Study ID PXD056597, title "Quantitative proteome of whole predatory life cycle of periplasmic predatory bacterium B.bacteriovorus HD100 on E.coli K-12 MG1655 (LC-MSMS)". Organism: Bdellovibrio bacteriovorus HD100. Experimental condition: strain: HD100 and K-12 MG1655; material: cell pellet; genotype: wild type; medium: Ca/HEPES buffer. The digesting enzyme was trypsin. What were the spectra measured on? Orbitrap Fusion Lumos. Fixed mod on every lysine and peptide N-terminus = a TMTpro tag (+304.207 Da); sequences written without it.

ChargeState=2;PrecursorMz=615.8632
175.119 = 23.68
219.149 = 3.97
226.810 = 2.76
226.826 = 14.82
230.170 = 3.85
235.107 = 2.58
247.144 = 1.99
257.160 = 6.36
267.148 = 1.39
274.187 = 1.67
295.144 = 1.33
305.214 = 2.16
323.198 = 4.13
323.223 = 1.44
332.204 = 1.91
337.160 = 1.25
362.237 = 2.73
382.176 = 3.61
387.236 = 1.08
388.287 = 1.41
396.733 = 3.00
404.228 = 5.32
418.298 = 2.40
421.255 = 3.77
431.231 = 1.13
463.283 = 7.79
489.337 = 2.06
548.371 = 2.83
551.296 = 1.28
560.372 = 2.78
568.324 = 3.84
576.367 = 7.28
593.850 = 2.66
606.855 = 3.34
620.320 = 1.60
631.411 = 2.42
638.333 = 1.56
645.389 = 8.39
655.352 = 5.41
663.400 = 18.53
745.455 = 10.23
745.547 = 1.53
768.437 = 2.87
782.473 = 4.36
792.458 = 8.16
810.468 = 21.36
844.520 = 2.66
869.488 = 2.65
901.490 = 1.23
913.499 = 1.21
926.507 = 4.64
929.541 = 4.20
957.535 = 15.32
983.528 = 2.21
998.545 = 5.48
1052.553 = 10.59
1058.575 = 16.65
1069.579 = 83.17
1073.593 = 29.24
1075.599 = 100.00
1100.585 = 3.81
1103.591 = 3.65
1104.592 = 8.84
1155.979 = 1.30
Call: GTISFFVR
Certainty: secure
Mass error: +2.1 ppm
Bond coverage: 7 of 7
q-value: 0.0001
Measured neutral mass: 1229.712 Da
Stretches of unproven order: none
Identified fragments: 175.119 = y1 | 257.160 = y2-NH3 | 274.187 = y2 | 305.214 = intact tag | 362.237 = b1 | 382.176 = int SFF | 404.228 = y3-NH3 | 421.255 = y3 | 463.283 = b2 | 548.371 = a3 | 551.296 = y4-NH3 | 568.324 = y4 | 576.367 = b3 | 606.855 = precursor-H2O^2 | 638.333 = y5-NH3 | 645.389 = b4-H2O | 655.352 = y5 | 663.400 = b4 | 768.437 = y6 | 782.473 = a5 | 792.458 = b5-H2O | 810.468 = b5 | 869.488 = y7 | 929.541 = a6 | 957.535 = b6